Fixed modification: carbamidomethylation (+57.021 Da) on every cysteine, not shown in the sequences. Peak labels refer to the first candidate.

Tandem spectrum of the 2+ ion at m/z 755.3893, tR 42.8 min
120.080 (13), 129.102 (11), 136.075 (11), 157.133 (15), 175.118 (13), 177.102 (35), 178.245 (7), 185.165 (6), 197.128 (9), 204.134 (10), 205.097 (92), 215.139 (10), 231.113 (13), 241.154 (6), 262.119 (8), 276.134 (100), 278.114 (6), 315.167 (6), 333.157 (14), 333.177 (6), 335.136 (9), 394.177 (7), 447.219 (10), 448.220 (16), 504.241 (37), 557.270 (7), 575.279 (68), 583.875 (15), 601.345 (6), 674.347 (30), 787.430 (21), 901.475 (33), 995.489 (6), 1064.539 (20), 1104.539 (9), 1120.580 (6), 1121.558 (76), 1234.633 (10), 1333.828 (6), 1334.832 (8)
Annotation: 204.13 y2 +GK | 333.18 y3 +Q(deam) | 447.22 y4 +N | 504.24 y5 +G | 575.28 y6 +A | 674.35 y7 +V | 787.43 y8 +L | 901.48 y9 +N | 1064.54 y10 +Y | 1121.56 y11 +G | 1234.63 y12 +I | 205.10 b2 +GF | 276.13 b3 +A | 129.10 y1-H2O | 315.17 y3-H2O | 1104.54 y11-NH3 | 177.10 a2 | 278.11 internal YN | 335.14 internal GYN | 448.22 internal IGYN | 120.08 Imm-F | 136.08 Imm-Y
Top candidate: GFAIGYNLVAGNQ(deam)GK, probability 0.85; or GFAIGYNLVAGN(deam)QGK, probability 0.10
Positional isomers that this scan does not fully resolve.
PTMs: deamidation on Q13
Calculated mass: 1508.7623 Da
Precursor mass error: +1.1 ppm
Intensity explained: 80%
Bond coverage: 12 of 14
Precursor neutral mass: 1508.764 Da

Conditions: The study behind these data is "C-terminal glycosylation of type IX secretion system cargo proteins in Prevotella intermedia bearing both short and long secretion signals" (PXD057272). Sample origin: Prevotella intermedia ATCC 25611 = DSM 20706. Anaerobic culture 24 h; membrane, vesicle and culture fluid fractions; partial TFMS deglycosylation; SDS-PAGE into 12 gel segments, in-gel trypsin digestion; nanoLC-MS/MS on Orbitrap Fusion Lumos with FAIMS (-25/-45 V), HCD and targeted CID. Sample conditions: strain: ATCC 25611; medium: brain-heart infusion and tryptic soy broth with hemin, vitamin K and cysteine; time: 24 h growth. Digestion was done with trypsin. Note that the instrument was Orbitrap Fusion Lumos.